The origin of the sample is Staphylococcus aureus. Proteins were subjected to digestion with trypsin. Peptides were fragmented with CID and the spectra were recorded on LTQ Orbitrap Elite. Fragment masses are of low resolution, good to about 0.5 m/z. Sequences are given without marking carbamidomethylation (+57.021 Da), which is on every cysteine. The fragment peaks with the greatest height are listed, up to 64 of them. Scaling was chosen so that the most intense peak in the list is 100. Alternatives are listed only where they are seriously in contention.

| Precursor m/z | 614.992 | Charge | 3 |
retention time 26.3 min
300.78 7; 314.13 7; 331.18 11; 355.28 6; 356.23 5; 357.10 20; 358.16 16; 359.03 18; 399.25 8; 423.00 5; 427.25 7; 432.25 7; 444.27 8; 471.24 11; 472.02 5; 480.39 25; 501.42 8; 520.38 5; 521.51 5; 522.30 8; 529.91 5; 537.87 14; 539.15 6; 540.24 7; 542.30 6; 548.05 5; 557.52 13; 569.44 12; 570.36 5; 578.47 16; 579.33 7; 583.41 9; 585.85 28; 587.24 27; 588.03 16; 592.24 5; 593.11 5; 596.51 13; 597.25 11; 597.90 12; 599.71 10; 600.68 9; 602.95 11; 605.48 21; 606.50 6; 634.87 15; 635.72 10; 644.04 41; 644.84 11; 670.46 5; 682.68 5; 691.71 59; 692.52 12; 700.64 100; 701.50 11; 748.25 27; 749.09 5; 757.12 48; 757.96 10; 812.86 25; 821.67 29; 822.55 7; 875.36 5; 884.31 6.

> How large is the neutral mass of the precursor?
Subtract 1.00728 from the m/z and multiply the result by 3: 1841.954 Da.

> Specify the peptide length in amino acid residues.
It has 15 residues.

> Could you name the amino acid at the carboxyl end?
Arginine, symbol R.

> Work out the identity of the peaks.
y2 or b3 = 331.18; y8^3+ = 359.03; y7^2+ = 480.39; y8^2+ = 537.87; b5-NH3 = 540.24; y4-NH3 = 583.41; y9^2+ = 587.24; y10^2+ = 644.04; b6 = 670.46; y11^2+ or b12^2+ = 700.64; y12^2+ or b13^2+ = 757.12; y13^2+ = 821.67

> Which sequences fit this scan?
1. SNEILIVDDEDRIRR | secure

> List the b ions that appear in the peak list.
b6.

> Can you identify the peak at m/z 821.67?
The peak at m/z 821.67 comes from y13^2+, that is, the last 13 residues (EILIVDDEDRIRR), charge 2+.